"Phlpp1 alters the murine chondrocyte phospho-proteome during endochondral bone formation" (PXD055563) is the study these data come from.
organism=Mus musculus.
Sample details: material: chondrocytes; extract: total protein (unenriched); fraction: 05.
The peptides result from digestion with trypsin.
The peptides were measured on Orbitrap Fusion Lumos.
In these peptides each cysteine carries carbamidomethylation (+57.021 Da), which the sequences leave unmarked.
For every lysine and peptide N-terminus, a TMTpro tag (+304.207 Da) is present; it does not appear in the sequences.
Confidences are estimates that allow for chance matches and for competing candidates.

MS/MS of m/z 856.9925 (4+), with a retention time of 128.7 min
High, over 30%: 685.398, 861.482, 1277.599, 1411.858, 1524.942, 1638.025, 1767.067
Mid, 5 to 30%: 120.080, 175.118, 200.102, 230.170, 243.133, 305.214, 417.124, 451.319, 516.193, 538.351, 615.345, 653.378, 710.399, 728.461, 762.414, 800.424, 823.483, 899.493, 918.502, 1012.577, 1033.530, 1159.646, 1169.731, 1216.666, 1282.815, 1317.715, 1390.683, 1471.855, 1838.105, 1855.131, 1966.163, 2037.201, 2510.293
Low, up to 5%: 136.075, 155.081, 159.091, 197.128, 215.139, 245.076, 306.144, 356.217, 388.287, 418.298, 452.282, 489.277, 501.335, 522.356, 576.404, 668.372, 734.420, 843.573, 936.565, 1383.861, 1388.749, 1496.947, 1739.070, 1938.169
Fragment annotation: 175.118 y(1), 489.277 y(4), 685.398 y(6), 800.424 y(7), 899.493 y(8), 1012.577 y(9), 1159.646 y(10), 1216.666 y(11), 1317.715 y(12), 1388.749 y(13), 418.298 b(1), 843.573 b(5), 1169.731 b(9), 1282.815 b(10), 1411.858 b(11), 1524.942 b(12), 1638.025 b(13), 1767.067 b(14), 1838.105 b(15), 1966.163 b(16), 2037.201 b(17), 668.372 y(6)-NH3, 1383.861 a(11), 1496.947 a(12), 1739.070 a(14), 1938.169 a(16), 155.081 internal-PG, 197.128 internal-PV, 200.102 internal-AQ, 215.139 internal-LE-CO, 243.133 internal-LE, 306.144 internal-TGF, 356.217 internal-LEL, 120.080 immonium F, 305.214 tag ion
Putative IDs:
  IGLVRPGTALELLEAQAATGFIVDPVSNLR (99%)
Chemical formula: C148[13C]7H259N39[15N]2O45
Precursor error: -0.2 ppm
Explained intensity: 68%
Cleavages seen: 20 of 29
Source protein: Desmoplakin (Dsp, E9Q557)
Position in protein: 2292-2321
Observed mass: 3423.941 Da
Stretches of unproven order: G2-R5, P6-A9, P25-V26, S27-L29